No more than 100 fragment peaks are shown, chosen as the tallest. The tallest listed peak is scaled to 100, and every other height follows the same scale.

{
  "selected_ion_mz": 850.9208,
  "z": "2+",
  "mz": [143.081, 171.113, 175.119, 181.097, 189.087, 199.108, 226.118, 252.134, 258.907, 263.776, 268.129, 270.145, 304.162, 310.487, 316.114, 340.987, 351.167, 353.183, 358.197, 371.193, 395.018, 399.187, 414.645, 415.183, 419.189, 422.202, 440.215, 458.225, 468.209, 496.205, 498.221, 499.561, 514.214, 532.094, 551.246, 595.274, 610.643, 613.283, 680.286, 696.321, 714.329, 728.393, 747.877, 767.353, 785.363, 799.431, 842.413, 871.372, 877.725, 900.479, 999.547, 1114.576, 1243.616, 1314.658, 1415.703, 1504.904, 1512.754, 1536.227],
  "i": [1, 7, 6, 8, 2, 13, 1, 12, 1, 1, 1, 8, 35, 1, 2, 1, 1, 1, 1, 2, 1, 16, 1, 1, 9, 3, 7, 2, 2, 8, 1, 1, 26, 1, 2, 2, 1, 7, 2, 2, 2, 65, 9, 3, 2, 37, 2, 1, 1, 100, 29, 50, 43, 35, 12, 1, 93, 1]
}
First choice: STPTAEDVTAPLVDER, 99%
Modifications: none
Chemical formula: C71H117N19O29
Calculated mass: 1699.8265 Da
Share of listed intensity explained: 93%
Protein's organism: Mus musculus
Precursor neutral mass: 1699.827 Da
Order taken from the database: S1-T2, P11-V13
Ions assigned:
171.113,int. TP-CO
175.119,y1
181.097,int. TP-H2O
189.087,b2
199.108,int. TP
252.134,int. PTA-H2O
268.129,b3-H2O
270.145,int. PTA
304.162,y2
316.114,int. AED
371.193,int. TPTA
399.187,int. PTAE
415.183,int. AEDV
419.189,y3
440.215,b5-H2O
458.225,b5
514.214,int. PTAED
613.283,int. PTAEDV
728.393,y6
747.877,y14-H2O^2
799.431,y7
842.413,prec-NH3^2
900.479,y8
999.547,y9
1114.576,y10
1243.616,y11
1314.658,y12
1415.703,y13
1512.754,y14

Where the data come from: The sample under study is from Mus musculus. Conditions of this sample: material: RNA pull-down eluate from differentiated neuronal cell lysate; extract: desthiobiotinylated RNA affinity purification. Proteins were proteolysed with trypsin. Spectrometer: Q Exactive HF. Fragment peaks have been charge-reduced to 1+ wherever their charge could be determined.